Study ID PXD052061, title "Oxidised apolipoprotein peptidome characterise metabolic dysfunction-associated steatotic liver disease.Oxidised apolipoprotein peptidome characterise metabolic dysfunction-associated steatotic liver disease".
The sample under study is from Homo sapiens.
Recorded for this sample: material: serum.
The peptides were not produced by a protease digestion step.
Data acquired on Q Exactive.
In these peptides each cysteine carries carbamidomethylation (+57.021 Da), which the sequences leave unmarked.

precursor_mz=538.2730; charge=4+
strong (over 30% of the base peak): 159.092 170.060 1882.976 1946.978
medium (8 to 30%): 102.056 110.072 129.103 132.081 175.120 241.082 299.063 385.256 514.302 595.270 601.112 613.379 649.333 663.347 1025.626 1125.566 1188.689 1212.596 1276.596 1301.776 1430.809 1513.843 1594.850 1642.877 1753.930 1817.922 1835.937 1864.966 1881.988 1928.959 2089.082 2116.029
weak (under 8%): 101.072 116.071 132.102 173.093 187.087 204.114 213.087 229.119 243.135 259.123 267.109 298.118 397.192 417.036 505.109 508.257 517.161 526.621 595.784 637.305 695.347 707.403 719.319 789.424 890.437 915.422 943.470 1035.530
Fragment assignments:
  175.12 y1 +R
  385.26 y3 +PL
  514.30 y4 +E
  613.38 y5 +V
  1025.63 y8 +RQK
  1188.69 y9 +Y
  1301.78 y10 +L
  1430.81 y11 +E
  789.42 y12^2 +M[Oxidation]
  526.62 y12^3
  1835.94 y14 +EE
  707.40 y11-NH3^2
  1817.92 y14-H2O
  1946.98 y15-NH3
  298.12 b2-NH3
  101.07 immonium Q
  102.06 immonium E
  159.09 immonium W
Assignment: WQEEM[Oxidation]ELYRQKVEPLR
Assignment confidence: near certain
Chemical formula: C95H148N26O29S
Calculated monoisotopic mass: 2149.0626 Da
Precursor error: +0.1 ppm
Backbone bonds with an ion: 10 of 15
Protein: Apolipoprotein A-I (APOA1, P02647)
Residues: 132-147
Protein's organism: Homo sapiens
Residues the ladder does not order: W1-Q2, R9-K11, P14-L15